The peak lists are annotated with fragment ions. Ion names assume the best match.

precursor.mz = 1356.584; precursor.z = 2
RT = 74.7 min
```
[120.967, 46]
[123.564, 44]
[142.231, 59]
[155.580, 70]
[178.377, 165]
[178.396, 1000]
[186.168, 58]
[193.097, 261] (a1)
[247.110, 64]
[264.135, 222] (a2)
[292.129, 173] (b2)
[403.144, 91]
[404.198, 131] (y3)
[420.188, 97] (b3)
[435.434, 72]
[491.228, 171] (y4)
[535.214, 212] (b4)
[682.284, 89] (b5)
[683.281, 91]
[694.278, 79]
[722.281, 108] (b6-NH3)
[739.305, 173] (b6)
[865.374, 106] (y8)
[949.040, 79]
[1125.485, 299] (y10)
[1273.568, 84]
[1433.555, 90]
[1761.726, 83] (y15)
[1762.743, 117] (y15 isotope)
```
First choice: (cam)-YAQDFGLVEEAC(cam)FPYTGTDSPC(cam)K
Confidence: tentative, 40%

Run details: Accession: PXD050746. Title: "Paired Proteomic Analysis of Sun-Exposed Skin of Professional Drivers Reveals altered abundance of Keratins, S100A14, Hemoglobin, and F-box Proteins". The sample comes from Homo sapiens. Sample details: material: facial skin (microdermabrasion sample). Enzyme used for proteolysis: trypsin. The spectra come from Orbitrap Fusion Lumos, and fragmentation was by HCD.